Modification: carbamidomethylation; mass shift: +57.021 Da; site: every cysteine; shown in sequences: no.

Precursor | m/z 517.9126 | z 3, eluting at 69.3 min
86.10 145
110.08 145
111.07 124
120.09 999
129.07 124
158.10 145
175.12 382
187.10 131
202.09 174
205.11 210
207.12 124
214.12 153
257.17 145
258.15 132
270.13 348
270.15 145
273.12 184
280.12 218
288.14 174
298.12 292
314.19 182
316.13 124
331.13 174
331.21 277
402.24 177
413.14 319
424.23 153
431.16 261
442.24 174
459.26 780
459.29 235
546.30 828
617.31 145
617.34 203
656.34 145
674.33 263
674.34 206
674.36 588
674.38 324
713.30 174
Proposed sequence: EWDVNSFGASGAGVR [0.99]
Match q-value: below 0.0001; Protein match: Cytosol aminopeptidase (pepA, O25294); Taxon: Helicobacter pylori; Neutral mass: 1550.716 Da; Stretches of unproven order: E1-W2, V4-F7, G13-V14
Peak identities: [(175.12, "y1 +R"), (331.21, "y3 +GV"), (402.24, "y4 +A"), (459.26, "y5 +G"), (546.30, "y6 +S"), (617.34, "y7 +A"), (674.36, "y8 +G"), (316.13, "b2 +EW"), (431.16, "b3 +D"), (158.10, "y1-17"), (314.19, "y3-17"), (442.24, "y5-17"), (656.34, "y8-18"), (298.12, "b2-18"), (413.14, "b3-18"), (713.30, "b6-18"), (288.14, "a2"), (129.07, "int. GA"), (214.12, "int. VN"), (273.12, "int. GASG")]

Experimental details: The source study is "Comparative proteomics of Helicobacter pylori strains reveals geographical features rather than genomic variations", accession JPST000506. Sample conditions: organism: Helicobacter pylori. The digest was prepared with trypsin.